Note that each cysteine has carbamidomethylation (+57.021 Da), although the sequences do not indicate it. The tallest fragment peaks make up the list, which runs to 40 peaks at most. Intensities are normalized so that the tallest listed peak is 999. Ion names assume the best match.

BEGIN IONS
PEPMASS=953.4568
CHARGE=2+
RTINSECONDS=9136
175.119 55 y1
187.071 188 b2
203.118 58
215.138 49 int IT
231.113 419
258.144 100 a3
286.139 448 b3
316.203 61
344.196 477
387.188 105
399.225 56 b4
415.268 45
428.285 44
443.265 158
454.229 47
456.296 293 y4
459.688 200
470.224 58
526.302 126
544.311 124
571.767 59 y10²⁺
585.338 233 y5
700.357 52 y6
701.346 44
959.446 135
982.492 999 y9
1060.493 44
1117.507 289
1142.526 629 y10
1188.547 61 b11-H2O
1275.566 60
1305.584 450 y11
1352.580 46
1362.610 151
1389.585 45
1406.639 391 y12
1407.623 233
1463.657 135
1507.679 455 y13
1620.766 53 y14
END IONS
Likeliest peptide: GEVITTYCPANN[Deamidated]EPIAR, probability 95%
Modifications: deamidation on N12; Formula: C81H128N22O29S; Precursor error: +2.7 ppm; Matched intensity: 60%; Organism: Homo sapiens; Measured neutral mass: 1904.899 Da; Stretches of unproven order: G1-E2, P9-N11, P14-A16

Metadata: The biological material was derived from Homo sapiens. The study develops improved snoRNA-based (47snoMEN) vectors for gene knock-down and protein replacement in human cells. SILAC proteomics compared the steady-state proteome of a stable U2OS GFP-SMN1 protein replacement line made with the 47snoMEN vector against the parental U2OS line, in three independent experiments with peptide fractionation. Experimental condition: strain: U2OS; material: whole cell lysate; method: SILAC (light vs heavy arginine), Q Exactive Top10 DDA. The sample was digested using trypsin. The technique used to fragment the peptides was HCD.